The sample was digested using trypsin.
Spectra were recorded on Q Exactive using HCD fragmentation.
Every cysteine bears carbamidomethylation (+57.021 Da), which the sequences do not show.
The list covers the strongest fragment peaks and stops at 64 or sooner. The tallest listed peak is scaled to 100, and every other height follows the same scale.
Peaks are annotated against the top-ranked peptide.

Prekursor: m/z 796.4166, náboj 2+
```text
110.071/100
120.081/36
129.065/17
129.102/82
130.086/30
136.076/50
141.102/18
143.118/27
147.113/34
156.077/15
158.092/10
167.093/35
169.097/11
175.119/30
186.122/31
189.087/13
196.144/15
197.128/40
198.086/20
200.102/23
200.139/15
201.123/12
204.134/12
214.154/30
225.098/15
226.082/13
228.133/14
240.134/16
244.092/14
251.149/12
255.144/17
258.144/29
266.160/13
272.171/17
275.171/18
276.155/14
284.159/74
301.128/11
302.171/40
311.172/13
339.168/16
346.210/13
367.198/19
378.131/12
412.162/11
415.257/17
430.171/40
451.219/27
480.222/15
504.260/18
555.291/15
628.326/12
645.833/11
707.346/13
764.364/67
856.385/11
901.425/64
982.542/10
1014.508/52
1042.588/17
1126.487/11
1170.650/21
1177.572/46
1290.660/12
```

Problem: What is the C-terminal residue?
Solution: Arginine, R.

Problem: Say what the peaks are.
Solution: 110.07 imm. H; 120.08 imm. F; 136.08 imm. Y; 158.09 y1-NH3; 175.12 y1; 189.09 b2; 251.15 LH internal; 255.14 y2-NH3; 272.17 y2; 284.16 b3-H2O; 302.17 b3; 415.26 b4; 451.22 y8++; 645.83 y11++; 707.35 y6; 764.36 y7; 901.43 y8; 1014.51 y9; 1177.57 y10; 1290.66 y11

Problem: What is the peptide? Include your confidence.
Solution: STLLYLHGFNSSPR 0.99

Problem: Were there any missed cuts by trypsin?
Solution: Count: 0.